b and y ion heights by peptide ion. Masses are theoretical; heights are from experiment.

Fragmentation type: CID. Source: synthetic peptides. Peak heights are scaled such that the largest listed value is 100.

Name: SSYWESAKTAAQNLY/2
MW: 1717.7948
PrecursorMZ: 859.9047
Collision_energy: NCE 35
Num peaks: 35
295.165 2 y2
338.135 1 b3
409.208 4 y3
470.214 1 b8^2
490.264 1 y9^2
520.738 1 b9^2
524.214 2 b4
537.267 4 y4
556.256 1 b10^2
598.301 1 y11^2
608.304 6 y5
653.257 4 b5
655.804 2 b12^2
679.341 4 y6
691.341 3 y12^2
712.826 20 b13^2
740.289 3 b6
769.368 100 b14^2
772.873 3 y13^2
780.389 5 y7
811.326 6 b7
816.389 1 y14^2
908.484 9 y8
939.421 4 b8
979.521 4 y9
1040.468 6 b9
1066.553 8 y10
1111.505 18 b10
1182.543 14 b11
1195.595 4 y11
1310.601 17 b12
1381.675 1 y12
1424.644 4 b13
1537.728 1 b14
1544.738 1 y13

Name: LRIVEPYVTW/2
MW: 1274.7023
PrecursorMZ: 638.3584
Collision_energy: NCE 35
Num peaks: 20
205.097 15 y1
270.192 1 b2
306.145 59 y2
306.197 59 b5^2
383.277 1 b3
405.213 3 y3
436.255 1 b7^2
482.345 14 b4
485.790 12 b8^2
536.313 47 b9^2
568.277 1 y4
611.388 49 b5
665.329 39 y5
708.440 1 b6
794.372 9 y6
871.504 13 b7
893.440 1 y7
970.572 100 b8
1006.524 1 y8
1071.620 50 b9

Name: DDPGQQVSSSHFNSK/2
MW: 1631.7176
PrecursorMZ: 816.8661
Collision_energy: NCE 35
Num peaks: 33
234.145 1 y2
328.114 1 b3
348.188 1 y3
385.135 1 b4
447.209 1 y8^2
495.256 2 y4
513.194 1 b5
560.773 1 y10^2
624.802 1 y11^2
632.315 1 y5
641.253 1 b6
643.276 1 b12^2
653.313 1 y12^2
700.297 1 b13^2
701.839 100 y13^2
719.347 1 y6
740.321 4 b7
743.813 1 b14^2
759.353 8 y14^2
806.379 2 y7
827.353 1 b8
893.411 9 y8
914.385 1 b9
992.480 4 y9
1001.417 1 b10
1120.538 3 y10
1138.476 1 b11
1248.597 1 y11
1285.544 1 b12
1305.618 1 y12
1399.587 1 b13
1402.671 1 y13
1486.619 1 b14

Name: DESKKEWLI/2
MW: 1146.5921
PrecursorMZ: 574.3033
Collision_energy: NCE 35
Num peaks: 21
230.606 1 b4^2
245.077 33 b2
245.186 33 y2
332.109 5 b3
359.174 3 b6^2
408.753 3 y6^2
431.265 6 y3
452.214 100 b7^2
452.269 100 y7^2
460.204 10 b4
508.756 49 b8^2
516.790 47 y8^2
560.308 17 y4
588.299 5 b5
688.403 27 y5
717.341 17 b6
816.498 14 y6
903.421 44 b7
903.530 44 y7
1016.505 15 b8
1032.572 1 y8

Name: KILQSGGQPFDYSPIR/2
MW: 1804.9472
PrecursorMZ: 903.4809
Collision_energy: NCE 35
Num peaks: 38
288.203 1 y2
355.270 4 b3
385.256 8 y3
455.261 1 b9^2
472.288 13 y4
483.329 2 b4
497.753 1 y8^2
570.361 2 b5
586.309 1 b11^2
590.293 1 y10^2
627.382 2 b6
635.351 79 y5
662.320 2 y12^2
684.404 8 b7
711.357 1 b13^2
726.349 2 y13^2
750.378 11 y6
759.883 1 b14^2
782.891 10 y14^2
812.462 36 b8
816.425 1 b15^2
839.433 6 y15^2
897.446 2 y7
909.515 1 b9
994.499 100 y8
1056.584 6 b10
1122.558 5 y9
1171.611 54 b11
1179.579 14 y10
1236.601 29 y11
1323.633 42 y12
1334.674 6 b12
1421.706 7 b13
1451.691 12 y13
1518.759 1 b14
1564.775 10 y14
1631.843 3 b15
1677.859 2 y15

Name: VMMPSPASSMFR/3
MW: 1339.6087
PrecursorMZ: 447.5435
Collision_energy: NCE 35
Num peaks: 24
175.119 6 y1
227.118 3 y3^2
231.116 24 b2
270.634 1 y4^2
314.150 7 y5^2
322.187 15 y2
349.668 3 y6^2
362.157 15 b3
398.195 15 y7^2
453.228 2 y3
459.209 1 b4
490.237 42 y9^2
540.260 16 y4
546.241 28 b5
555.757 100 y10^2
621.277 8 y11^2
627.292 12 y5
643.294 1 b6
698.329 3 y6
714.331 6 b7
795.382 3 y7
801.363 1 b8
888.395 1 b9
979.467 1 y9

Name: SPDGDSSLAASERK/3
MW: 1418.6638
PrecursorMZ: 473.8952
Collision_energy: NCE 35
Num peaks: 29
147.113 1 y1
152.111 1 y2^2
185.092 10 b2
216.632 1 y3^2
295.666 4 y5^2
300.119 7 b3
303.214 6 y2
357.140 1 b4
431.243 2 y8^2
432.257 4 y3
474.759 1 y9^2
519.289 11 y4
559.199 1 b6
590.326 13 y5
618.297 100 y12^2
637.286 3 b13^2
646.231 5 b7
661.363 9 y6
666.823 9 y13^2
759.316 5 b8
774.447 1 y7
830.353 2 b9
861.479 1 y8
901.390 1 b10
948.511 1 y9
988.422 1 b11
1117.464 1 b12
1120.559 1 y11
1235.586 1 y12

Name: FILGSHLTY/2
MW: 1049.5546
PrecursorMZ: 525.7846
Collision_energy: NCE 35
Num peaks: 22
182.081 10 y1
261.160 38 b2
267.140 1 y4^2
283.129 5 y2
328.182 1 b6^2
339.166 1 y6^2
374.244 10 b3
384.724 1 b7^2
395.708 8 y7^2
396.213 3 y3
431.265 1 b4
435.248 9 b8^2
452.250 1 y8^2
518.297 1 b5
533.272 1 y4
620.304 3 y5
655.356 1 b6
677.325 28 y6
768.440 6 b7
790.409 100 y7
869.488 29 b8
903.493 1 y8